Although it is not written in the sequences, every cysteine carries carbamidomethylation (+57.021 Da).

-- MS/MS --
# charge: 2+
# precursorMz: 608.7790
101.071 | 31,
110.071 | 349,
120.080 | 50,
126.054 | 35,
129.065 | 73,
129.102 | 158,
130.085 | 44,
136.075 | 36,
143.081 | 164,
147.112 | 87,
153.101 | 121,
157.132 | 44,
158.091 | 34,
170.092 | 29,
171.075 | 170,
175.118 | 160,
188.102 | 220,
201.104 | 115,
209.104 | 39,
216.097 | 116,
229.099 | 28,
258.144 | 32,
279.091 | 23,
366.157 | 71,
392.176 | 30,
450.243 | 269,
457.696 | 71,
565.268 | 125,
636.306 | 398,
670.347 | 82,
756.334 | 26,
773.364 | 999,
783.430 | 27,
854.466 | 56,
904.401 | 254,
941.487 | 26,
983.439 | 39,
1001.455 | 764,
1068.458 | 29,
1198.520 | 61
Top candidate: NTPMHADFQR (confidence 99%)
Formula: C51H77N17O16S
Error: -1.7 ppm
Fragment matches: 773.364 (y6), 1001.455 (y8), 636.306 (y5), 110.071 (immonium H), 450.243 (y3), 904.401 (y7), 188.102 (a2), 175.118 (y1), 565.268 (y4), 216.097 (b2), 201.104 (PM-CO internal), 457.696 (b8(2+)), 366.157 (PMH internal), 120.080 (immonium F), 983.439 (y8-H2O), 209.104 (HA internal), 158.091 (y1-NH3), 101.071 (immonium Q), 229.099 (PM internal), 756.334 (y6-NH3)

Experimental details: Proteins were cut into peptides with trypsin. The instrument was Q Exactive. These are deconvoluted peaks, so an ion of higher charge, the precursor included, can appear at its 1+ m/z.